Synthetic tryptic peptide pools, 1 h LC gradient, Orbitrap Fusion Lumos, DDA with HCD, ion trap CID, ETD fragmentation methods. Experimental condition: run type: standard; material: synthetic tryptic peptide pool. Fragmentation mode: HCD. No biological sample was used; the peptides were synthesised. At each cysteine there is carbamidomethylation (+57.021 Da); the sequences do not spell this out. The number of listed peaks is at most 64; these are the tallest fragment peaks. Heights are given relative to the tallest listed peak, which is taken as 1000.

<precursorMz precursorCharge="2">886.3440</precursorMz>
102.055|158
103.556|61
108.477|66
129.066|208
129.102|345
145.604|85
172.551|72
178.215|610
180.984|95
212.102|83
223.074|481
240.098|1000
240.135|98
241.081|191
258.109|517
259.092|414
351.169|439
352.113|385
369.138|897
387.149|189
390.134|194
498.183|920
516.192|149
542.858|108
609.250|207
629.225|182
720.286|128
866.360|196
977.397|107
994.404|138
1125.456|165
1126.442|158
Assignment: EQEEMMQEQEEKM[+15.9949]G
Reliability: secure
Not ruled out: none close
PTMs: oxidation on M13
Molecular formula: C68H110N18O31S3
Calculated monoisotopic mass: 1770.6747 Da
Mass error: -0.7 ppm
Matched intensity: 75%
Bond coverage: 9 of 13
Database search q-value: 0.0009
Neutral mass: 1770.673 Da
Peptide ends: one end was not made by the enzyme
Order not fixed by the main ion series: E1-Q2, E8-Q9, M13-G14
Annotated peaks: 102.055 [a1]; 223.074 [y2]; 240.098 [b2-H2O]; 241.081 [b2-NH3]; 258.109 [b2]; 259.092 [internal-EE]; 351.169 [y3]; 369.138 [b3-H2O]; 387.149 [b3]; 390.134 [internal-EEM]; 498.183 [b4-H2O]; 516.192 [b4]; 609.250 [y5]; 629.225 [b5-H2O]; 720.286 [y6-NH3]; 866.360 [y7]; 977.397 [y8-NH3]; 994.404 [y8]; 1125.456 [y9]; 1126.442 [y9 isotope]